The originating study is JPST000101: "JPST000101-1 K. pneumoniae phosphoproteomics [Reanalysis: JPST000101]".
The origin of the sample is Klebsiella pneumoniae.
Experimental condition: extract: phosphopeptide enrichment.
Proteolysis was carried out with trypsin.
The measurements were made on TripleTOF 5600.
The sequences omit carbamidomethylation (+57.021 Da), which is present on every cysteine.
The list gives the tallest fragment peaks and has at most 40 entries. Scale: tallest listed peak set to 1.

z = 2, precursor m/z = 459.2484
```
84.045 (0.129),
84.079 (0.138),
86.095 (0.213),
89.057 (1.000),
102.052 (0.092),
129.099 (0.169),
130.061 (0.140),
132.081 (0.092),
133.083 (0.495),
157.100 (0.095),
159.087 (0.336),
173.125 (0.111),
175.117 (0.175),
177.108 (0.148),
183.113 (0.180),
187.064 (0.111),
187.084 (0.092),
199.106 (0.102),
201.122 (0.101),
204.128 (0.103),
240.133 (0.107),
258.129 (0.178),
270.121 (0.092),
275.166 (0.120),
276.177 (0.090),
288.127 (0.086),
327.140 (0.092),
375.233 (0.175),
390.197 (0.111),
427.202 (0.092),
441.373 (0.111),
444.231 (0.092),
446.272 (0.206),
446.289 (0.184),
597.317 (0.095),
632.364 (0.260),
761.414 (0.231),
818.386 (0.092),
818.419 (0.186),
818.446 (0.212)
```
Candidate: VGEWASLR (0.90)
Chemical formula: C41H64N12O12
Calculated mass: 916.4767 Da
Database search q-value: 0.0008
Precursor neutral mass: 916.482 Da
Order not shown by the fragments: G2-W4, S6-L7
Ion assignments: 86.10: L/I immonium | 446.27: y4 | 818.42: y7 | 175.12: y1 | 375.23: y3 | 84.05: E-H2O immonium